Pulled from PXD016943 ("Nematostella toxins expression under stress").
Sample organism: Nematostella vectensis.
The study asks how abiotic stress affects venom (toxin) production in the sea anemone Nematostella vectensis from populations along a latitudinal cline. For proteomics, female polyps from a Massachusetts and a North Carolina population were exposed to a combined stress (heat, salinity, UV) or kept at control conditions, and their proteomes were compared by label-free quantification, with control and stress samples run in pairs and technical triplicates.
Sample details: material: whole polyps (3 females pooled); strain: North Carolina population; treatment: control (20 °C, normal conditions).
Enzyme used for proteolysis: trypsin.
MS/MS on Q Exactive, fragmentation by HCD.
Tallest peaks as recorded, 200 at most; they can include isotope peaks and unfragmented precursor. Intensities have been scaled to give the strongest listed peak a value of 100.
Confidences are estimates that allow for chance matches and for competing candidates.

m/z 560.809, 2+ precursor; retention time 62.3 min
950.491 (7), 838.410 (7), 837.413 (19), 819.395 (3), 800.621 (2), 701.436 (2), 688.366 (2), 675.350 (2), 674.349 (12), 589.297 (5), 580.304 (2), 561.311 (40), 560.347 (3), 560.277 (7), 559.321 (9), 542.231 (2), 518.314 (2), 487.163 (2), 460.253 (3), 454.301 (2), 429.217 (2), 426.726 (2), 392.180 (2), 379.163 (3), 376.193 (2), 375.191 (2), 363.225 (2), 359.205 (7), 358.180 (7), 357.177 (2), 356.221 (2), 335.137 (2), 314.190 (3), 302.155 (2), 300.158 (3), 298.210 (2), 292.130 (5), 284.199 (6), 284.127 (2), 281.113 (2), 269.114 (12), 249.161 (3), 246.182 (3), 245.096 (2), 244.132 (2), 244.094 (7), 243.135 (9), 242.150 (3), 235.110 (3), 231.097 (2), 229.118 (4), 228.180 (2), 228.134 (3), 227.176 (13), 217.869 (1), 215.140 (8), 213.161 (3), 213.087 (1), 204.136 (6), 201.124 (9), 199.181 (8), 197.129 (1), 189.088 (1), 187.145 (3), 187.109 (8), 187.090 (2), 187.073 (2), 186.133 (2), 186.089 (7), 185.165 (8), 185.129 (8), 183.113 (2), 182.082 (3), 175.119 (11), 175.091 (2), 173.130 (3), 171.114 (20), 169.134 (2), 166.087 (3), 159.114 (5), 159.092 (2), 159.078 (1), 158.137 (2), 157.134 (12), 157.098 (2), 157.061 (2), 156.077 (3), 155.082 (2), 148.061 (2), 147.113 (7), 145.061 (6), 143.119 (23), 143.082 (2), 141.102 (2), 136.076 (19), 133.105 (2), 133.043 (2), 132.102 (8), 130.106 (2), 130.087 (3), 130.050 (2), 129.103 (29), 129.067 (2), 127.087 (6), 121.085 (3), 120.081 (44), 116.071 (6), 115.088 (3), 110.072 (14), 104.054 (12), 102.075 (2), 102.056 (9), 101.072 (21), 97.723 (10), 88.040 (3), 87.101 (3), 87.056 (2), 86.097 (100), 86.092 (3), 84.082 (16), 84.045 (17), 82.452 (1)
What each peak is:
175.119	y1
359.205	y3
460.253	y4
674.349	y6
837.413	y7
950.491	y8
171.114	b2
284.199	b3
819.395	y7-H2O
143.119	a2
86.097	imm(L/I)
88.040	imm(D)
136.076	imm(Y)
87.101	imm(L/I) M+1
675.350	y6 M+1
838.410	y7 M+1
Best hit: AVIYDVTPSR 99%
PTMs: none
Bonds covered: 6 of 9
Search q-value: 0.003
Protein match: Tudor domain-containing protein (NEMVEDRAFT_v1g247841, A7SWQ8)
Residues: 221-230
Organism: Nematostella vectensis
Neutral mass: 1119.603 Da
Termini: one end was not made by the enzyme
Order not fixed by the main ion series: A1-V2, D5-V6, P8-S9